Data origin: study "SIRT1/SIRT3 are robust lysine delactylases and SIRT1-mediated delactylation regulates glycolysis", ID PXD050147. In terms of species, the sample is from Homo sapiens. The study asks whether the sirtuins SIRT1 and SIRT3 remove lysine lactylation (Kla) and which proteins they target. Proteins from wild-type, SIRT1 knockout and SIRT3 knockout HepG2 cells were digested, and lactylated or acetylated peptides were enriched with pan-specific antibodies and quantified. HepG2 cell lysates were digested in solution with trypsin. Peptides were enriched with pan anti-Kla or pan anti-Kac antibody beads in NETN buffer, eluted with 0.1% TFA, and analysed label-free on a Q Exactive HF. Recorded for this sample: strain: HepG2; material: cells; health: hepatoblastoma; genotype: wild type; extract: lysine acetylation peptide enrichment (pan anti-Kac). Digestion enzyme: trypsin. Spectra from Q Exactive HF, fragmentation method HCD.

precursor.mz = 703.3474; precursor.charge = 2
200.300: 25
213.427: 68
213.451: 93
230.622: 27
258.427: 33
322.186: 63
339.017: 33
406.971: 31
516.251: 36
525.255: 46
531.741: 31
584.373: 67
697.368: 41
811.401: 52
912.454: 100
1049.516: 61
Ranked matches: {"DAK(+42.01)HTNFVEFR": "very high"}
Molecular formula: C63H92N18O19
Monoisotopic mass: 1404.6786 Da
Precursor mass error: +1.2 ppm
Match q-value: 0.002
From protein: AP-2 complex subunit sigma (AP2S1, P53680)
Location: 43-53
Species: Homo sapiens
Neutral mass: 1404.680 Da
Residues the ladder does not order: D1-K3, F7-E9, F10-R11
Peak labels:
y2 322.186
y5 697.368
y6 811.401
y7 912.454
y8 1049.516
y8^2 525.255
y8-H2O^2 516.251